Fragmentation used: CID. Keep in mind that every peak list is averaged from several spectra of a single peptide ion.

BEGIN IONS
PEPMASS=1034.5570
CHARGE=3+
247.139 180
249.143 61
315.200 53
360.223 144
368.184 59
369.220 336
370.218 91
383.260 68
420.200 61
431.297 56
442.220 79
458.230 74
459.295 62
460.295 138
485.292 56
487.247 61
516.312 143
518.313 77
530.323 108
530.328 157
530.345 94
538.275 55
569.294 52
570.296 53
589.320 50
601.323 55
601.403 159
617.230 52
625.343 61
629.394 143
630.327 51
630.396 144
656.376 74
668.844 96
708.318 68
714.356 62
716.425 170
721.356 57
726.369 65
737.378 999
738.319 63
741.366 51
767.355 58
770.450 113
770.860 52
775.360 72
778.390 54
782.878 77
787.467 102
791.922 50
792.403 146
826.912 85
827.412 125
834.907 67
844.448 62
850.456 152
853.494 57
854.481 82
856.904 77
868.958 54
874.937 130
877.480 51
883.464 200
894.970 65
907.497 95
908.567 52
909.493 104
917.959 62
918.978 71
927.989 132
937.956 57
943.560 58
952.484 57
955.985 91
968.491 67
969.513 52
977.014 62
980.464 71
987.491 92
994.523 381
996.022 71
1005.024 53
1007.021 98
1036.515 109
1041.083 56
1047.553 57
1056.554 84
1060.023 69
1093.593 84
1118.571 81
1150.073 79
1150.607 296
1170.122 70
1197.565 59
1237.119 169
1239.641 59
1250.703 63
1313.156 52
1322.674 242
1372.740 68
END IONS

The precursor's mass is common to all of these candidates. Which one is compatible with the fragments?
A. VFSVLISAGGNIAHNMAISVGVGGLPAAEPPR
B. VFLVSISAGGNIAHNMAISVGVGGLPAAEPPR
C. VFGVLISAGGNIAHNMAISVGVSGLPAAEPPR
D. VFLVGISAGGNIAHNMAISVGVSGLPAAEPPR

Answer: D

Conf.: 99%
Fragment ions:
- y3, 369.220
- y5, 569.294
- y7, 737.378
- y8, 850.456
- y9, 907.497
- y10, 994.523
- y11, 1093.593
- y12, 1150.607
- y13^2, 625.343
- y14^2, 668.844
- y20^2, 987.491
- y26^2, 1237.119
- b2, 247.139
- b3, 360.223
- b4, 459.295
- b5, 516.312
- b6, 629.394
- b7, 716.425
- b8, 787.467
- b17^2, 826.912
- b18^2, 883.464
- b21^2, 1005.024
- y28-H2O^2, 1313.156
- b16-NH3^2, 782.878
- b18-NH3^2, 874.937
- b19-H2O^2, 917.959
- b21-H2O^2, 996.022
- a4, 431.297
- a6, 601.403
- int. LVGI, 383.260
- y3 iso1, 370.218
- b17^2 iso1, 827.412